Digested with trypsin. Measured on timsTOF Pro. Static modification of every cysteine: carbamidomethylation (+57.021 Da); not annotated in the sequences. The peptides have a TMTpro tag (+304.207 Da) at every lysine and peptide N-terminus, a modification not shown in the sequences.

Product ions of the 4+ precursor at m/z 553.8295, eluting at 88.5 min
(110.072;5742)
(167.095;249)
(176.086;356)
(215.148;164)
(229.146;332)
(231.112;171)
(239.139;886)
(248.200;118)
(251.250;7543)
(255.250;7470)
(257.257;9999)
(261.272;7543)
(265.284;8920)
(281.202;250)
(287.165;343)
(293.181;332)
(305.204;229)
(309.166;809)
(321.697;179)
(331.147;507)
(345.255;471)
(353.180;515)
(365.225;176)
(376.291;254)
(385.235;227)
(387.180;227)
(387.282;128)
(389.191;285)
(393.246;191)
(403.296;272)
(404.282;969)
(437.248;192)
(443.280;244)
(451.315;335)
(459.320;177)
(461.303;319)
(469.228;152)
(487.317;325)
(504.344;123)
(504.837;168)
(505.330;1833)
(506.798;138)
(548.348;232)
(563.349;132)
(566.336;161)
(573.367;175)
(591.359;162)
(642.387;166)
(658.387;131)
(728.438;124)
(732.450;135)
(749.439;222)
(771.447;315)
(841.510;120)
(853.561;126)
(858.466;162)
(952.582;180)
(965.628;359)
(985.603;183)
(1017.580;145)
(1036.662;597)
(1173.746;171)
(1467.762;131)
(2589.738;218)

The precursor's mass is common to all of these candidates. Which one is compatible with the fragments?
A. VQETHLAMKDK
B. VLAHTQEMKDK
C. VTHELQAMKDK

Choose C, VTHELQAMKDK.

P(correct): 0.99
Peak identities: 110.072 (Imm-H), 321.697 (b3++), 376.291 (a1), 404.282 (b1), 451.315 (y1), 487.317 (b2-H2O), 505.330 (b2), 506.798 (b6++), 566.336 (y2), 642.387 (b3), 771.447 (b4)